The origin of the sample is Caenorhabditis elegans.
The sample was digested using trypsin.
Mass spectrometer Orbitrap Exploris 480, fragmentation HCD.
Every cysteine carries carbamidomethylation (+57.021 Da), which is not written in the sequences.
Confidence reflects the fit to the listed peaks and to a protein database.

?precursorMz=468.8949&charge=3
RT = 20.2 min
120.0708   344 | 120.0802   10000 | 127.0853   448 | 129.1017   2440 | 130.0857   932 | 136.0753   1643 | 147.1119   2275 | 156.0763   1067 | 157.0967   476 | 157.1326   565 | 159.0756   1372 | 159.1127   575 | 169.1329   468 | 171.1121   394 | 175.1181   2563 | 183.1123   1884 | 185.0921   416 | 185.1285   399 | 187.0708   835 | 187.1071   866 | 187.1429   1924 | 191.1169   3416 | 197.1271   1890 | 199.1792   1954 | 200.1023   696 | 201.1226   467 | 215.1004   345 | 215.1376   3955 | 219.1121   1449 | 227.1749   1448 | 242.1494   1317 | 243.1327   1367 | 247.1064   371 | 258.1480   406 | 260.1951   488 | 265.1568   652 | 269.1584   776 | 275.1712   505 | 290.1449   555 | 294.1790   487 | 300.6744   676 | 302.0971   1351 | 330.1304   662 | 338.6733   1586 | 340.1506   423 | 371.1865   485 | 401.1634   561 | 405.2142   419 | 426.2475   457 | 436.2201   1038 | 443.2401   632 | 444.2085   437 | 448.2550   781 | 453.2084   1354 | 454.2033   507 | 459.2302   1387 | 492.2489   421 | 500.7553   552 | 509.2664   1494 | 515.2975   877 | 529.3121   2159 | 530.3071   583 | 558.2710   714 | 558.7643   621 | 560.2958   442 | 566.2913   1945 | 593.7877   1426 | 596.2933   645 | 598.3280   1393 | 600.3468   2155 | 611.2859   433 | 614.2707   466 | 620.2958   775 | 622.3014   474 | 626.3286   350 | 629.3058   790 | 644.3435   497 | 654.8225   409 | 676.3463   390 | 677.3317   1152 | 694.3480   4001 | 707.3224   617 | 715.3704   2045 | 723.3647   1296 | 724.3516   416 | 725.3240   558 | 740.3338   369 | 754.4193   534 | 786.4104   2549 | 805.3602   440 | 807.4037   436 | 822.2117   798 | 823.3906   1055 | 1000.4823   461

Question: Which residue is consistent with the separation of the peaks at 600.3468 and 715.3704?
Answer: Between the peaks lies a gap of 115.0236, matching aspartate (D), for which the residue mass is 115.0269.

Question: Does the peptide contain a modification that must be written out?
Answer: No.

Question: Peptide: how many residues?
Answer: The peptide is 13 residues long.

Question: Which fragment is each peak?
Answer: 147.1119 [y1], 529.3121 [y4], 265.1568 [y4^2], 600.3468 [y5], 300.6744 [y5^2], 715.3704 [y6], 786.4104 [y7], 443.2401 [y8^2], 500.7553 [y9^2], 558.2710 [y10^2], 593.7877 [y11^2], 629.3058 [y12^2], 219.1121 [b2], 290.1449 [b3], 129.1017 [y1-18], 130.0857 [y1-17], 492.2489 [y9-17^2], 620.2958 [y12-18^2], 191.1169 [a2], 302.0971 [int. ADD], 330.1304 [int. DDV], 401.1634 [int. ADDV], 120.0802 [imm F]

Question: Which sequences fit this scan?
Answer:
- FAADDVADAPERK (prob. 99%)

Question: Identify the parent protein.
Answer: Protein F29A7.6 (F29A7.6, O16207), residues 169 to 181.